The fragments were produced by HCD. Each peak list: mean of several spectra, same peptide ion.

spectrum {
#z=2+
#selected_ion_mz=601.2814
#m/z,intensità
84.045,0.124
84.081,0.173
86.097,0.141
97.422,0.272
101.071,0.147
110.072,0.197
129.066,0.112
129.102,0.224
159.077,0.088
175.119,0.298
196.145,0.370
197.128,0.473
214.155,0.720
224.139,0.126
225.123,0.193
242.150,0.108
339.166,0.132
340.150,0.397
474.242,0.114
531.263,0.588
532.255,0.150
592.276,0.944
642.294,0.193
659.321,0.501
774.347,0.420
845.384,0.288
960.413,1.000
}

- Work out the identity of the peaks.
  175.119 y1, 474.242 y4, 531.263 y5, 659.321 y6, 774.347 y7, 845.384 y8, 960.413 y9, 242.150 b2, 642.294 y6-NH3, 224.139 b2-H2O, 225.123 b2-NH3, 339.166 b3-H2O, 340.150 b3-NH3, 101.071 a1, 214.155 a2, 592.276 prec-H2O++, 84.045 imm. Q-NH3, 86.097 imm. L/I

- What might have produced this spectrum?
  {"QIDAN(deam)QGGNQR": "99%"}

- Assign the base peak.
  Identity of m/z 960.413: y9 - the last 9 residues (DANQGGNQR), charge 1+.